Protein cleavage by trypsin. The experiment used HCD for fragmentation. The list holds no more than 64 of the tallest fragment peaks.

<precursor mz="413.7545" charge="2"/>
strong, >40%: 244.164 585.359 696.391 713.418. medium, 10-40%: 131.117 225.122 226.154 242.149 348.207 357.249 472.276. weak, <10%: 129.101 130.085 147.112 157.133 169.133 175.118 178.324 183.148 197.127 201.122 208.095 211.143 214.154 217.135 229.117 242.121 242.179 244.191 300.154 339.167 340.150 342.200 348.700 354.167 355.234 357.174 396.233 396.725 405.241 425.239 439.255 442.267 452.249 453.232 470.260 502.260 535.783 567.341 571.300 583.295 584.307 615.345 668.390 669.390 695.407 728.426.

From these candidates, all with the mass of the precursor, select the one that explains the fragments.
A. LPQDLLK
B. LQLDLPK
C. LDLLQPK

B - LQLDLPK. How many b and y ions does each candidate match? 3 for A, 9 for B and 5 for C.

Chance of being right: 0.99
What each peak is: 147.112 [y1]; 244.164 [y2]; 357.249 [y3]; 472.276 [y4]; 585.359 [y5]; 713.418 [y6]; 242.149 [b2]; 355.234 [b3]; 470.260 [b4]; 129.101 [y1-H2O]; 130.085 [y1-NH3]; 226.154 [y2-H2O]; 695.407 [y6-H2O]; 696.391 [y6-NH3]; 348.207 [y6-H2O 2+]; 348.700 [y6-NH3 2+]; 225.122 [b2-NH3]; 452.249 [b4-H2O]; 453.232 [b4-NH3]; 214.154 [a2]; 442.267 [a4]; 405.241 [precursor-NH3 2+]; 183.148 [int(LP-CO)]; 201.122 [int(LD-CO)]; 211.143 [int(LP)]; 229.117 [int(LD)]; 342.200 [int(LDL)]; 357.174 [int(QLD)]; 439.255 [int(LDLP)]